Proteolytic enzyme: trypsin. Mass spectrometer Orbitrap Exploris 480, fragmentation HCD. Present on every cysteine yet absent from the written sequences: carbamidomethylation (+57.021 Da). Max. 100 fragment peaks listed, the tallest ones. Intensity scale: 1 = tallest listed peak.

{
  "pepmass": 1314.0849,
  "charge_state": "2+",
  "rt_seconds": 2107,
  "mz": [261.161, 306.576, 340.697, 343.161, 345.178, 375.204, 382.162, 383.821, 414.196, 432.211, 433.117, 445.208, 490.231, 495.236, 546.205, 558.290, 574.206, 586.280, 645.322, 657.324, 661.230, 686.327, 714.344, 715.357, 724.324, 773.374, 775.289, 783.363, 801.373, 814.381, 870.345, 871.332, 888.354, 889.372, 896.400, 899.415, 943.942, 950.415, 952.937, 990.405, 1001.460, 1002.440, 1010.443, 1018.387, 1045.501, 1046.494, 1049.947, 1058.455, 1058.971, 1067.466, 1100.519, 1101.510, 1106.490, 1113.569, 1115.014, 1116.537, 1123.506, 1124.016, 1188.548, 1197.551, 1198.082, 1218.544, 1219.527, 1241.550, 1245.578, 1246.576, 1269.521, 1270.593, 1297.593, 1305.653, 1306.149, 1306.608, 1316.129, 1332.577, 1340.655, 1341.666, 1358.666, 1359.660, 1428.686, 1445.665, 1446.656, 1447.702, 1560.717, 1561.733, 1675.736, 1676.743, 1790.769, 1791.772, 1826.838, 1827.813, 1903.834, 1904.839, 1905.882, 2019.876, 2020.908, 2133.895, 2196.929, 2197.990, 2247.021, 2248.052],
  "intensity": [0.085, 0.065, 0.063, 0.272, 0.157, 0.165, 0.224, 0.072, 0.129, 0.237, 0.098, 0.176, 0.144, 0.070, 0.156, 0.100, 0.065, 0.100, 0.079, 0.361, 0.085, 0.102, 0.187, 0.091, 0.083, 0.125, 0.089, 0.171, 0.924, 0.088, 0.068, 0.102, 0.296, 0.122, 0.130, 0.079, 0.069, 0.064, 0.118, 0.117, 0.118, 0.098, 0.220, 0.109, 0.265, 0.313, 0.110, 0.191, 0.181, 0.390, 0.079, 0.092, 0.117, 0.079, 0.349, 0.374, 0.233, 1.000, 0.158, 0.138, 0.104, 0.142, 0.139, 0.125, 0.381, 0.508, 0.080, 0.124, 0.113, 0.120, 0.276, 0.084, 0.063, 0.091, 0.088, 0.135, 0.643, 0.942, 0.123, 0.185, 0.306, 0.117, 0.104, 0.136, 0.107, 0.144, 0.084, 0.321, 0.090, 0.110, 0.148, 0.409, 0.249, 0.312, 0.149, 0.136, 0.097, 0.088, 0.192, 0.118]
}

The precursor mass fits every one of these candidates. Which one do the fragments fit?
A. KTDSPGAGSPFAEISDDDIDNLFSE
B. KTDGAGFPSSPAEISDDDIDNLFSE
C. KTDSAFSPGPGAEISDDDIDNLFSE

A, sequence KTDSPGAGSPFAEISDDDIDNLFSE.

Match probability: 99%
Ion assignments:
  343.16 IDN internal
  345.18 b3
  375.20 NLF internal
  382.16 y3
  414.20 b4-H2O
  432.21 b4
  445.21 PFAE internal
  490.23 DNLF internal
  495.24 y4
  558.29 a6
  586.28 b6
  645.32 PFAEIS internal
  657.32 b7
  714.34 b8
  724.32 y6
  783.36 b9-H2O
  801.37 b9
  1045.50 b11
  1058.46 b21-NH3^2
  1067.47 y9
  1115.01 b22-NH3^2
  1116.54 b12
  1123.51 b22^2
  1188.55 b23-NH3^2
  1245.58 b13
  1246.58 b13 iso1
  1269.52 y11
  1340.66 b14-H2O
  1341.67 b14-H2O iso1
  1358.67 b14
  1359.66 b14 iso1
  1428.69 b15-NH3
  1445.67 b15
  1560.72 b16
  1561.73 b16 iso1
  1675.74 b17
  1676.74 b17 iso1
  1790.77 b18
  1903.83 b19